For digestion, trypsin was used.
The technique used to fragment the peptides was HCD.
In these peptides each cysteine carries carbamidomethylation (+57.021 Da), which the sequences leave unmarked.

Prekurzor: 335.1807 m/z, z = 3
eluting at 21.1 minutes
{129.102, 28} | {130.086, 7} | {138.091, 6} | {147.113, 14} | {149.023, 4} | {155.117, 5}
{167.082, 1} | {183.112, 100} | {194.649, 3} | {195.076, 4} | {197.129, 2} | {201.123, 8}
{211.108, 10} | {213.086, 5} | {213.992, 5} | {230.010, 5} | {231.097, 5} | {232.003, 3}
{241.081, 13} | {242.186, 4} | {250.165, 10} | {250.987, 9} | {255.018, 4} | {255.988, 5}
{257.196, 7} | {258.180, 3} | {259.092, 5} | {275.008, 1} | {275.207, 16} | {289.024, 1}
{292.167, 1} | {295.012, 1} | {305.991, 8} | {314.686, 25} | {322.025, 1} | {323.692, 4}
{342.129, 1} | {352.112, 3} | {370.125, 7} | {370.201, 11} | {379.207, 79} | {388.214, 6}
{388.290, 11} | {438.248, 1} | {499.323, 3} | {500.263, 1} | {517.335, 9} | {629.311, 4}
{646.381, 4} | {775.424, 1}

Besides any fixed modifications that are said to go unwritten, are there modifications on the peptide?
No, none.

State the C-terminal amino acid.
Residue: lysine (K).

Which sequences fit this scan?
EVEEEIKK
Reliability: very high, 99%

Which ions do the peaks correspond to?
129.102 -> y1-H2O, 130.086 -> y1-NH3, 147.113 -> y1, 194.649 -> y3²⁺, 201.123 -> a2, 211.108 -> b2-H2O, 231.097 -> EE-CO internal, 241.081 -> EE-H2O internal, 242.186 -> IK internal, 250.165 -> y4-H2O²⁺, 257.196 -> y2-H2O, 258.180 -> y2-NH3, 259.092 -> EE internal, 275.207 -> y2, 292.167 -> y7³⁺, 314.686 -> y5-H2O²⁺, 323.692 -> y5²⁺, 379.207 -> y6-H2O²⁺, 388.214 -> y6²⁺, 388.290 -> y3, 499.323 -> y4-H2O, 517.335 -> y4, 646.381 -> y5, 775.424 -> y6